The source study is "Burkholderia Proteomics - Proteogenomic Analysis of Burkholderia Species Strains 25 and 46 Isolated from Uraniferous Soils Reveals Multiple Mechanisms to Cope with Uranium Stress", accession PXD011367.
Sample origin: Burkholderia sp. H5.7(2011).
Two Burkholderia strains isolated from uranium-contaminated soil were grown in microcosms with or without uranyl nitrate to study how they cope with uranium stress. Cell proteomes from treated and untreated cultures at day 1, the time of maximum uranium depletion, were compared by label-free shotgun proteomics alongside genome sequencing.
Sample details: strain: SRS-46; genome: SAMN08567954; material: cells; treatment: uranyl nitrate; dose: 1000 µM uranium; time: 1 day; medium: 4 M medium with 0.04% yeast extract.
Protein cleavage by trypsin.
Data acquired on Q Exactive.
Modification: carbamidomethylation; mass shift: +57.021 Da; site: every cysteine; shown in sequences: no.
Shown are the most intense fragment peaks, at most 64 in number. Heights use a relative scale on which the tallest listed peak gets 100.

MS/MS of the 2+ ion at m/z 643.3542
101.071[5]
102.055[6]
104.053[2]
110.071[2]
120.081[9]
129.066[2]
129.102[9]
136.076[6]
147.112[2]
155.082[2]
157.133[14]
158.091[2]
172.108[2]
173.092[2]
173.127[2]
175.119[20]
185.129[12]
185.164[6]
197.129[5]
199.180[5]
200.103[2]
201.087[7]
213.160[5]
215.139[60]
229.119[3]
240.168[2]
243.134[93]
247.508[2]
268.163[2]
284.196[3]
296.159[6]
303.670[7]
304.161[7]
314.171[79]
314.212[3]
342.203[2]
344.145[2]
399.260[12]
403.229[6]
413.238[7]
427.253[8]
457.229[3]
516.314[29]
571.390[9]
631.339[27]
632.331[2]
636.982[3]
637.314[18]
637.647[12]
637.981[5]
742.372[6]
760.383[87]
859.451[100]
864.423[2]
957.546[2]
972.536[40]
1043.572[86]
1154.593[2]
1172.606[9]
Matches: {"LEALVEDLVER": "confident, 99%"}
Modifications: none; Theoretical neutral mass: 1284.6925 Da; Explained intensity: 86%; Order not fixed by the main ion series: none
Assigned peaks:
mz,ion
175.12,y(1)
304.16,y(2)
403.23,y(3)
516.31,y(4)
631.34,y(5)
760.38,y(6)
859.45,y(7)
972.54,y(8)
1043.57,y(9)
1172.61,y(10)
243.13,b(2)
314.17,b(3)
427.25,b(4)
158.09,y(1)-17
742.37,y(6)-18
1154.59,y(10)-18
296.16,b(3)-18
215.14,a(2)
399.26,a(4)
157.13,AL-28 internal
173.09,EA-28 internal
185.13,AL internal
185.16,LV-28 internal
201.09,EA internal
213.16,LV internal
229.12,VE internal
284.20,ALV internal
342.20,LVE internal
344.15,VED internal
413.24,EALV internal
457.23,LVED internal
102.06,E immonium